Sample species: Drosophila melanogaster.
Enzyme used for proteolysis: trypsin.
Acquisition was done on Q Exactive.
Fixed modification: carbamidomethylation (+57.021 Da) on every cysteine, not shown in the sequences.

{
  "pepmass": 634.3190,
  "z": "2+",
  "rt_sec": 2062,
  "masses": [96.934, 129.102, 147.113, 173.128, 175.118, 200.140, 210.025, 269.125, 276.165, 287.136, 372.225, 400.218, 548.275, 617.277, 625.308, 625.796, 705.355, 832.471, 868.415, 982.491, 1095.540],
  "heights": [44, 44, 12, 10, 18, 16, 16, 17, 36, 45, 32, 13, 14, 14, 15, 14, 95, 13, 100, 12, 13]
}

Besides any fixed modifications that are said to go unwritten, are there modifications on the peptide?
No, there is none to report.

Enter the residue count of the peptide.
Length: 11 residues.

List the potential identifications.
- ATNLYGKDETR, confident

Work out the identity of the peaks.
y7 = 868.415 | y6 = 705.355 | b3 = 287.136 | y2 = 276.165 | a4 = 372.225 | y1 = 175.118 | b3-H2O = 269.125 | prec-H2O 2+ = 625.308 | prec-NH3 2+ = 625.796 | y9 2+ = 548.275 | y9 = 1095.540 | b4 = 400.218